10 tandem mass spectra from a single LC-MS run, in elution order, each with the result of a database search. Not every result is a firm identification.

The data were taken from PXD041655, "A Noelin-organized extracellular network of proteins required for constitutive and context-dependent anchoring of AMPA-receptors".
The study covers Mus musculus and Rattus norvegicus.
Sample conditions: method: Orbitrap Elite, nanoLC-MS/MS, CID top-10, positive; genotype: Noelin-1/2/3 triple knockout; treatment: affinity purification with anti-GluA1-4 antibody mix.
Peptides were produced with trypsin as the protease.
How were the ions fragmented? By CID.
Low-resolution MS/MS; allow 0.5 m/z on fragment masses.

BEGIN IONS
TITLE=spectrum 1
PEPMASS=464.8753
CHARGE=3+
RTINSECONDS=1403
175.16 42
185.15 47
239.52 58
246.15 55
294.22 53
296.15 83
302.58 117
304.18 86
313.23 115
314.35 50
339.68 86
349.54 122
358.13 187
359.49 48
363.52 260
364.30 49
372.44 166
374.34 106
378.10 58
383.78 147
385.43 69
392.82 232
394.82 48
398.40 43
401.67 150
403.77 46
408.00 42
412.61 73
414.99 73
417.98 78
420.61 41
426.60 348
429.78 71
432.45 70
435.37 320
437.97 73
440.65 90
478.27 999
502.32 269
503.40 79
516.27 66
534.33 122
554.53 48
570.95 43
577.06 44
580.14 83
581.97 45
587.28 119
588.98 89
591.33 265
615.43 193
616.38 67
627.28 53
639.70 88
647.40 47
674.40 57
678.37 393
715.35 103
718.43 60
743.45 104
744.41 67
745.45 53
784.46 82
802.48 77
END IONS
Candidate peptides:
1. DDREAQSIC(cam)E(me)R: high, 90%
Identified fragments: y1 = 175.16; b5^2 = 294.22; y4^2 = 296.15; y5^2 = 339.68; b6^2 = 358.13; b7-18^2 = 392.82; b7^2 = 401.67; y6^2 = 403.77; y10^3 = 426.60; y3 = 478.27; b4 = 516.27; y9^2 = 581.97; b5 = 587.28; y4 = 591.33; y10^2 = 639.70; y5 = 678.37; b6 = 715.35; b7 = 802.48

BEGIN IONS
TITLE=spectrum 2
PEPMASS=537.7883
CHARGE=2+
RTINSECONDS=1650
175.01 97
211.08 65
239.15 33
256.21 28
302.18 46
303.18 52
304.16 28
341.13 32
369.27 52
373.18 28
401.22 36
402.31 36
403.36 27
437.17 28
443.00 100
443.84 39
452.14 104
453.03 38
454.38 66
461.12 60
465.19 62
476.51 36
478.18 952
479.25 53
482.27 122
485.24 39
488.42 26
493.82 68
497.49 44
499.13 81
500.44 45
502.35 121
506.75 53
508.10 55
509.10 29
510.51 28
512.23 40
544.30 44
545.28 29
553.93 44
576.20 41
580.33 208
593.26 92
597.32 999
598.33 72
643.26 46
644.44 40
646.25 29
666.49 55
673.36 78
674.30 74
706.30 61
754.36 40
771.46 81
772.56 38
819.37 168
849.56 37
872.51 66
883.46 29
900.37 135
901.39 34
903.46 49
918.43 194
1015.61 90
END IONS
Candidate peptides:
1. RVILDC(pam)ER: high, 90%
Identified fragments: y1 = 175.01; b2-17 = 239.15; b2 = 256.21; y2 = 304.16; b3 = 369.27; y3-17 = 461.12; b4-17 = 465.19; y3 = 478.18; y3 isotope = 479.25; b4 = 482.27; y4-17 = 576.20; b5-17 = 580.33; y4 = 593.26; b5 = 597.32; b5 isotope = 598.33; y5 = 706.30; b6-17 = 754.36; b6 = 771.46; b6 isotope = 772.56; y6 = 819.37; b7-17 = 883.46; b7 = 900.37; y7 = 918.43

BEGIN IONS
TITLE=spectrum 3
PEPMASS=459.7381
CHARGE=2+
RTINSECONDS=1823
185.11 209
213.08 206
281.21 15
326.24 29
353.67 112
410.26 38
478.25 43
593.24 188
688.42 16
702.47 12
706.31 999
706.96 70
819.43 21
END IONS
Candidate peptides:
1. VILDC(pam)ER: moderate, 70%
Identified fragments: a2 = 185.11; b2 = 213.08; b3 = 326.24; y5^2 = 353.67; y6^2 = 410.26; y3 = 478.25; y4 = 593.24; y5 = 706.31; y6 = 819.43

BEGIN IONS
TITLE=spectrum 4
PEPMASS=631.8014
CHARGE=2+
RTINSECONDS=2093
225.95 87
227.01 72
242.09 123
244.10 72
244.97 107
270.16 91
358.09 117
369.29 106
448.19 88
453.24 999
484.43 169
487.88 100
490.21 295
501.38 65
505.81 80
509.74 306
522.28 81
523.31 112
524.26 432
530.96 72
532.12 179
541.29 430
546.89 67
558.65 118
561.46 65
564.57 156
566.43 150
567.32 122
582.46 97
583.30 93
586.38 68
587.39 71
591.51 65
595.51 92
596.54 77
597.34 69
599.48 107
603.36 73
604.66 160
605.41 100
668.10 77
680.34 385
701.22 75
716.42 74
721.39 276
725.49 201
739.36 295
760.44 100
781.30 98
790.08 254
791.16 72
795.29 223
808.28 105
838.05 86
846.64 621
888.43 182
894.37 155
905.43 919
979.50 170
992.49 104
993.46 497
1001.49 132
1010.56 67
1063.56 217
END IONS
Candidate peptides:
1. EDLPQRPSSAY: very high, 99%
Peptide ends: one end was not made by the enzyme
Identified fragments: b2 = 244.97; b3 = 358.09; y8^2 = 453.24; b9^2 = 505.81; y9^2 = 509.74; y5 = 524.26; b10^2 = 541.29; y6 = 680.34; b6-18 = 721.39; b6 = 739.36; y7 = 808.28; y8-17 = 888.43; y8 = 905.43; b9-18 = 992.49; b9-17 = 993.46; y9-17 = 1001.49; b9 = 1010.56; b10-18 = 1063.56

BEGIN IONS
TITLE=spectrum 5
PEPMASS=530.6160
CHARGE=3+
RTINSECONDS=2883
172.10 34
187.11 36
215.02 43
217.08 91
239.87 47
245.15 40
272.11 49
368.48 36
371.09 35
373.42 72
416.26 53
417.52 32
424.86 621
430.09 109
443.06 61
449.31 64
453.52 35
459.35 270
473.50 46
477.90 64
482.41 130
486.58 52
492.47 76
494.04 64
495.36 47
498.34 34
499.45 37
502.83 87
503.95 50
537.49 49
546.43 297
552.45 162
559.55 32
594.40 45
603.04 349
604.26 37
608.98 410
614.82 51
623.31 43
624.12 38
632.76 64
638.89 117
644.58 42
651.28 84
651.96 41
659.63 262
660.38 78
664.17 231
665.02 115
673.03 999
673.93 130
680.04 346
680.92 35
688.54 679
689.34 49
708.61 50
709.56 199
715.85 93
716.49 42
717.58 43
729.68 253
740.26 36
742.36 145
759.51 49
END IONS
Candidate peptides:
1. (fo)-SVGNIKDIQEFRR: low, 45%
2. S(fo)VGNIKDIQEFRR: low, 40%
Identified fragments for the first candidate: a2 = 187.11; b2 = 215.02; b3 = 272.11; y6^2 = 424.86; y11^3 = 459.35; y7^2 = 482.41; y8^2 = 546.43; y9^2 = 603.04; y11^2 = 688.54; b7 = 742.36

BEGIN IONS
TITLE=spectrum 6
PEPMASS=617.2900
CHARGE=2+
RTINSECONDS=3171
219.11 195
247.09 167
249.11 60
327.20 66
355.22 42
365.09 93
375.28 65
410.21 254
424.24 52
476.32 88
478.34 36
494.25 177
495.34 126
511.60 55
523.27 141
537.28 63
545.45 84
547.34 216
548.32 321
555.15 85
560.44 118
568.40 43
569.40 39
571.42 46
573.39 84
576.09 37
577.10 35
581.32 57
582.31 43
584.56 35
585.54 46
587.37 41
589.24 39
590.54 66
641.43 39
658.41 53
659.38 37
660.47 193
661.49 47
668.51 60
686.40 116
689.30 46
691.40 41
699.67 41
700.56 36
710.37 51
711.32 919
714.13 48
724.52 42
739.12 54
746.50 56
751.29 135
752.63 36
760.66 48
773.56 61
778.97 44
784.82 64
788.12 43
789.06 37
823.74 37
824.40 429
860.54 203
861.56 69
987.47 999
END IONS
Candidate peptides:
1. FVYLYDT(fo)ER: high, 85%
Identified fragments: a2 = 219.11; b2 = 247.09; b3 = 410.21; y7^2 = 494.25; b4 = 523.27; y4 = 548.32; a5 = 658.41; b5 = 686.40; y5 = 711.32; y6 = 824.40; y7 = 987.47

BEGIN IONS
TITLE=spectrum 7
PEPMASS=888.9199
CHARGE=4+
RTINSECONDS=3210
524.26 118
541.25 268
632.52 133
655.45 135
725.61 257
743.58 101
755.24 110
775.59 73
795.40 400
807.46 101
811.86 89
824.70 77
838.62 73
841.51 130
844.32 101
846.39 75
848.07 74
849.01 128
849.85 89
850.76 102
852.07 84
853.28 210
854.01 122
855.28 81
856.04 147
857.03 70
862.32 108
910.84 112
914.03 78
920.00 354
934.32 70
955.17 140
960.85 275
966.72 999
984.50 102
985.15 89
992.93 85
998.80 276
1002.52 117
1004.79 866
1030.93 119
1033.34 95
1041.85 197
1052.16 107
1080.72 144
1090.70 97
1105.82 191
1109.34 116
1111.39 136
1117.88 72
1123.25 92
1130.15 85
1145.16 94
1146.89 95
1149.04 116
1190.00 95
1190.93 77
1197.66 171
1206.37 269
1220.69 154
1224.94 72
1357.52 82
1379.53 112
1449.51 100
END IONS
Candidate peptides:
1. NAQNINPSSSQNSQNFATYKEGYNVYGIESVK at M+1: high, 95%
Identified fragments: b5-17 = 524.26; b5 = 541.25; y6 = 632.52; b6 = 655.45; y13^2 = 743.58; y7 = 795.40; y25^3 = 934.32; y26^3 = 966.72; y17^2 = 984.50; y27^3 = 1004.79; y18^2 = 1041.85; y19^2 = 1105.82; y31^3 = 1146.89; y20^2 = 1149.04; y21^2 = 1206.37; y24^2 or y12 = 1357.52; b25^2 = 1379.53; y26^2 = 1449.51

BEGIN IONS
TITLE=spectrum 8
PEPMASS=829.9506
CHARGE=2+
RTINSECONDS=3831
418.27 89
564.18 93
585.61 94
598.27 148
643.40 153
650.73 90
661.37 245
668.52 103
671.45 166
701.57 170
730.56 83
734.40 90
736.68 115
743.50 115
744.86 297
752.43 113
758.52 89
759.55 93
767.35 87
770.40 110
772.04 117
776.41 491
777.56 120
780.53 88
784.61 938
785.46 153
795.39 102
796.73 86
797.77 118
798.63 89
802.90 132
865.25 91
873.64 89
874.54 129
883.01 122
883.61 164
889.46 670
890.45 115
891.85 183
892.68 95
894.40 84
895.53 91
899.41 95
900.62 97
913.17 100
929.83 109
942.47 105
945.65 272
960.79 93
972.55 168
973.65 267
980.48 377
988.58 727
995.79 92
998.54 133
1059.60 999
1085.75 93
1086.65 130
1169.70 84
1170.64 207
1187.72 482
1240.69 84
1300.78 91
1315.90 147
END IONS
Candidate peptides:
1. GLSTLQAVLDS(fo)AAEKK: moderate, 65%
2. GLSTLQAVLDSAAEK(fo)K: very low, 15%
Identified fragments for the first candidate: a7 or y6-18 = 643.40; y6 = 661.37; b7 = 671.45; y13^2 = 701.57; b8-18 = 752.43; b8 = 770.40; y7 = 776.41; y7 isotope = 777.56; b9 = 883.61; y8 = 889.46; y8 isotope = 890.45; b10-18 = 980.48; y9 = 988.58; b10 = 998.54; y10 = 1059.60; y11-17 = 1170.64; y11 = 1187.72; y12 = 1300.78

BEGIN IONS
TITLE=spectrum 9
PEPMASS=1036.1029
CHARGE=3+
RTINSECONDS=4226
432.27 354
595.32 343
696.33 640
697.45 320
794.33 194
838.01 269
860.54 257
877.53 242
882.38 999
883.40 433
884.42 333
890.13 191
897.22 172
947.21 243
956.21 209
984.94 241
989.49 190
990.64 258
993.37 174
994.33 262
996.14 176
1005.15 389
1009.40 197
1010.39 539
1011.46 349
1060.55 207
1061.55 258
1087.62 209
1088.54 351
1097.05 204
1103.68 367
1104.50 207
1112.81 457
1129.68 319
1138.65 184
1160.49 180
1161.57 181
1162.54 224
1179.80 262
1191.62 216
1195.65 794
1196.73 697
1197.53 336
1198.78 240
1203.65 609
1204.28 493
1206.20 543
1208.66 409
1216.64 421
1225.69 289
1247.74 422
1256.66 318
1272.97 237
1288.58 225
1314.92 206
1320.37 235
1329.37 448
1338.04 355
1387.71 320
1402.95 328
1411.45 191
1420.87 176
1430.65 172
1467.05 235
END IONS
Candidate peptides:
1. ETWDDRWVN(deam)DVEDSYGQQWTYEQR: low, 60%
2. ETWDDR(cit)WVNDVEDSYGQQWTYEQR: very low, 20%
Identified fragments for the first candidate: y3 = 432.27; y4 = 595.32; y5 = 696.33; y5 isotope = 697.45; y6 = 882.38; y6 isotope = 883.40; b16^2 = 984.94; b7 = 989.49; y7 or y16^2 = 1010.39; a8 = 1060.55; b8 = 1088.54; b18^2 = 1112.81; y8 = 1138.65; y9 = 1195.65; y9 isotope = 1196.73; b9 = 1203.65; b19^2 = 1206.20; b20-18^2 = 1247.74; b20^2 = 1256.66; b21^2 = 1338.04; b22^2 = 1402.95; b23^2 = 1467.05

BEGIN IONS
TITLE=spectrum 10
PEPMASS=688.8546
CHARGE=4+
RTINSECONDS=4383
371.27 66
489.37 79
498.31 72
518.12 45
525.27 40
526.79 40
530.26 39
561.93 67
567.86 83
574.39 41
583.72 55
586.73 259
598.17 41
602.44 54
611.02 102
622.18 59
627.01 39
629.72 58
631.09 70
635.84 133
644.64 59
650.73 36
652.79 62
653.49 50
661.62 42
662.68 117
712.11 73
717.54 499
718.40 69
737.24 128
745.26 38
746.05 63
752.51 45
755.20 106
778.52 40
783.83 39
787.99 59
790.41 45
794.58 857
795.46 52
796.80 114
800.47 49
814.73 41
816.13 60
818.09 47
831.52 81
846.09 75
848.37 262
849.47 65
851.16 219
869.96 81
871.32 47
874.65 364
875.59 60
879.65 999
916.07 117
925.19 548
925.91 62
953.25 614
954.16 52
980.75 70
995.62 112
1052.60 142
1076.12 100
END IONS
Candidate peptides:
1. LEKNGIGYHYILAN(deam)LGFMDIDLNK: low, 50%
2. LEKN(deam)GIGYHYILANLGFMDIDLNK: very low, 20%
Identified fragments for the first candidate: b3 = 371.27; y4 = 489.37; b15^3 = 567.86; b16^3 = 586.73; y5 = 602.44; b17^3 or b11-18^2 = 635.84; y6 = 717.54; y6 isotope = 718.40; b13^2 = 737.24; b14^2 = 794.58; y7-17 or b22^3 = 831.52; y7 = 848.37; y7 isotope = 849.47; b15^2 = 851.16; b16^2 = 879.65; b17^2 = 953.25; y8 = 995.62; y9 = 1052.60; b19^2 = 1076.12